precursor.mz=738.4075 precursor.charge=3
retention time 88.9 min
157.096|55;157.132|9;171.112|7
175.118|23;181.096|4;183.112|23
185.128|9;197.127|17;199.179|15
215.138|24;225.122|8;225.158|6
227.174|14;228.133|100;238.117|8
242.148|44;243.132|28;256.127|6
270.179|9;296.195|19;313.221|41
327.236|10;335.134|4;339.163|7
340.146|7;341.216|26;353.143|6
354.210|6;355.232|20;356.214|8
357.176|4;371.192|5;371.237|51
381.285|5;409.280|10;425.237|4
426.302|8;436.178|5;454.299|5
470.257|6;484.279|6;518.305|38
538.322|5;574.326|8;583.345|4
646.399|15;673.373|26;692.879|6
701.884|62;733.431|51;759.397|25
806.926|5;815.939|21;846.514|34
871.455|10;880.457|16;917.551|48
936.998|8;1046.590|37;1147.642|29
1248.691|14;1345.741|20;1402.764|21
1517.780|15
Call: VGALLELDGPTTEALSKFPVR
Chance of being right: 99%
PTMs: none
Formula: C100H165N25O31
Theoretical neutral mass: 2212.2103 Da
Precursor error: -4.4 ppm
Explained intensity: 87%
Cleavages seen: 18 of 20
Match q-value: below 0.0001
Peak labels: 228.133 b3; 701.884 y13++; 157.096 b2; 371.237 y3; 733.431 y6; 917.551 y8; 242.148 int(GAL); 313.221 a4; 518.305 y4; 1046.590 y9; 846.514 y7; 1147.642 y10; 243.132 int(LE); 341.216 b4; 673.373 y12++; 759.397 y14++; 215.138 int(LE-CO); 175.118 y1; 1402.764 y13; 815.939 y15++; 355.232 int(GALL); 1345.741 y12; 197.127 int(PV); 880.457 y16++; 646.399 y5; 1517.780 y14; 199.179 int(LL-CO); 1248.691 y11; 227.174 int(LL); 871.455 y16-H2O++; 185.128 int(AL); 157.132 int(AL-CO); 356.214 int(LLE); 225.122 int(LE-H2O); 426.302 a5; 574.326 y10++; 936.998 y17++; 238.117 int(GPT-H2O); 692.879 y13-H2O++; 256.127 int(GPT); 354.210 y3-NH3; 806.926 y15-H2O++; 454.299 b5; 583.345 b6; 357.176 int(GPTT)

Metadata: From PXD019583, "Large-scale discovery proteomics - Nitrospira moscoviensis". organism=Nitrospira moscoviensis. Experimental condition: run type: fraction series; strain: M-1; genome: NZ_CP011801.1; material: cells; medium: NOB mineral salts medium with nitrite; setting: membrane bioreactor, steady state; extract: soluble protein fraction, high pH reversed-phase fractionated; fraction: high pH fraction 6. Cleaved with trypsin. Instrument used: Q Exactive.